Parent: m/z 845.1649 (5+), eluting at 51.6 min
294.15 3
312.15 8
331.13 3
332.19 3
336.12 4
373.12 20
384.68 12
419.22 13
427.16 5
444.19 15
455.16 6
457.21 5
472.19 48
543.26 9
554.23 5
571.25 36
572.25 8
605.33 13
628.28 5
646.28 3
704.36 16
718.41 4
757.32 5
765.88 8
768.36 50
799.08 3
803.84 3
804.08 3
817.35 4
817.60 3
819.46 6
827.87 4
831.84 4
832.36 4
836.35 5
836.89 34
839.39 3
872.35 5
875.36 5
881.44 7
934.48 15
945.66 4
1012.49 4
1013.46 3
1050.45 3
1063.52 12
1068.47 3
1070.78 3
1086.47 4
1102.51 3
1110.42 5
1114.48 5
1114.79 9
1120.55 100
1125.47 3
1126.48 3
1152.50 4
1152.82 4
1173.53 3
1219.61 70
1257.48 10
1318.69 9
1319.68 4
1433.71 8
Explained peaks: 294.15 = y2 +M(ox)K, 457.21 = y3 +Y, 572.25 = y4 +D, 768.36 = y6 +PV, 384.68 = y6(2+), 881.44 = y7 +I, 1012.49 = y8 +M, 331.13 = b4, 875.36 = b8, 1125.47 = b10 +YS, 1070.78 = b30(3+), 1114.48 = b31(3+) +M, 554.23 = y4-H2O, 704.36 = y6-CH4SO, 832.36 = p-CH4SO(5+), 1126.48 = b10 isotope
Candidates, best first:
1) AGDSLFM(ox)HYSGHGGSVKDNTGDEEDNKDETMIPVDYM(ox)K, 60%
Observed mass: 4220.788 Da
Further peaks fit a co-eluting peptide: C(cam)PDVVGEDTISVSGGAK (2+), giving 332.19 = y4, 373.12 = b3, 419.22 = y5, 472.19 = b4, 571.25 = b5, 605.33 = y7, 628.28 = b6, 718.41 = y8, 757.32 = b7, 934.48 = y10, 1063.52 = y11, 1086.47 = b10, 1120.55 = y12, 1219.61 = y13, 1318.69 = y14, 1433.71 = y15

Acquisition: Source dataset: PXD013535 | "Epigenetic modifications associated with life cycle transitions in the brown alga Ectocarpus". This one is from Ectocarpus siliculosus. Sample conditions: strain: Ec32; material: histones from isolated nuclei; extract: acid-extracted histones, SDS-PAGE gel band, protease digest. enzyme=trypsin. Fragmentation: HCD; instrument: Q Exactive HF-X.